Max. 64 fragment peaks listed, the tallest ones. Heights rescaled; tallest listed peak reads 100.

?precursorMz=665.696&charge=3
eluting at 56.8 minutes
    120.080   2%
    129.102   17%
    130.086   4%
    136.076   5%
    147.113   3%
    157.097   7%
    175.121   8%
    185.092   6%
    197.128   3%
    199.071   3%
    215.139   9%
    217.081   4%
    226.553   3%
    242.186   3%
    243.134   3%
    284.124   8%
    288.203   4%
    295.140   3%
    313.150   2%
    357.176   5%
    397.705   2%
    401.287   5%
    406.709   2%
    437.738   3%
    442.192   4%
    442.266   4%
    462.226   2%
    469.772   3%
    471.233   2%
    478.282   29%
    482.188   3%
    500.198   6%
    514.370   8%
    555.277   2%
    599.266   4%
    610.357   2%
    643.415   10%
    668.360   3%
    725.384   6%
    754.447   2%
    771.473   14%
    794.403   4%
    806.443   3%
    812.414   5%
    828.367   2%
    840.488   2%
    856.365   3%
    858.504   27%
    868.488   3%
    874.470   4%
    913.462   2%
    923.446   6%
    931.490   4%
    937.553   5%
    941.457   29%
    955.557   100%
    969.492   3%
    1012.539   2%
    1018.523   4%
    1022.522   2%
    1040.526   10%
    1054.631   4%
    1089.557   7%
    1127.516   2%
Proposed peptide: LKEAPADSEVPSQELLIR
Est. probability: 98%
Modifications: none; Monoisotopic mass: 1994.0684 Da; Stretches of unproven order: L1-K2, E3-A4, P5-A6
Labelled peaks: y1 = 175.12, y2 = 288.20, y3 = 401.29, y4 = 514.37, y5 = 643.42, y6 = 771.47, y7 = 858.50, y8 = 955.56, y8(2+) = 478.28, y9 = 1054.63, b2 = 242.19, b4 = 442.27, b6 = 610.36, b7 = 725.38, b8 = 812.41, b8(2+) = 406.71, b9 = 941.46, b9(2+) = 471.23, b10 = 1040.53, y6-NH3 = 754.45, y7-H2O = 840.49, y8-H2O = 937.55, y8-NH3(2+) = 469.77, b8-H2O = 794.40, b8-H2O(2+) = 397.71, b9-H2O = 923.45, b9-H2O(2+) = 462.23, b10-H2O = 1022.52, a9 = 913.46, internal PS-CO = 157.10, internal PS = 185.09, internal VP = 197.13, internal SE-H2O = 199.07, internal EL-CO = 215.14, internal SE = 217.08, internal EL = 243.13, internal PAD = 284.12, internal PSQ-H2O = 295.14, internal PSQ = 313.15, internal PSQE = 442.19, internal PADSE = 500.20, internal PSQEL = 555.28, internal PADSEV = 599.27, internal PSQELL = 668.36

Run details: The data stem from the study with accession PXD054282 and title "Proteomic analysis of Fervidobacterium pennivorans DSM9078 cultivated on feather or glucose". Sample from Fervidobacterium pennivorans DSM 9078. Sample conditions: strain: DSM 9078; genome: CP003260. The proteins had been digested by trypsin. The measurements were made on Orbitrap Exploris 480.